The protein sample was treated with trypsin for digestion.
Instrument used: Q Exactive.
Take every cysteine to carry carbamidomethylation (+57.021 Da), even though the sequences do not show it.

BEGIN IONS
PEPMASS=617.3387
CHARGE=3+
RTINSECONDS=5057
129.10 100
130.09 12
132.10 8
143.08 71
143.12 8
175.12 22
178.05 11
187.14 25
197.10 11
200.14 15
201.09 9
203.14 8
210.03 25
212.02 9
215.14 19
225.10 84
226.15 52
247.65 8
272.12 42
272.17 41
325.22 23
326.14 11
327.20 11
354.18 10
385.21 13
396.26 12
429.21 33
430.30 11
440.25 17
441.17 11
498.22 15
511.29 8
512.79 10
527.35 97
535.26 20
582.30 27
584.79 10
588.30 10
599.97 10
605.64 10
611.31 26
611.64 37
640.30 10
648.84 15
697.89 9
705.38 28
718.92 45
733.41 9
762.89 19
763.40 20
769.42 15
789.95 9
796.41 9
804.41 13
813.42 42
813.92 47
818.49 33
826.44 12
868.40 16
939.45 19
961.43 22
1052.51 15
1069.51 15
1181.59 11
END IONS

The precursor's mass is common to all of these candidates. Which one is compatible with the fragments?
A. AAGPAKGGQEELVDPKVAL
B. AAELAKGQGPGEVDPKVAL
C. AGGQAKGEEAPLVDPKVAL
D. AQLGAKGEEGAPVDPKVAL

(B)

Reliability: firm, 99%
Interpreted peaks: 527.35 y(5), 143.08 b(2), 272.12 b(3), 325.22 internal PKV, 440.25 internal VDPK, 769.42 b(8), 498.22 internal PGEVD, 385.21 b(4), 826.44 b(9), 396.26 internal PKVA, 430.30 y(4), 512.79 y(10)^2+, 733.41 y(15)^2+, 789.95 y(16)^2+, 697.89 y(14)^2+, 132.10 y(1), 203.14 y(2)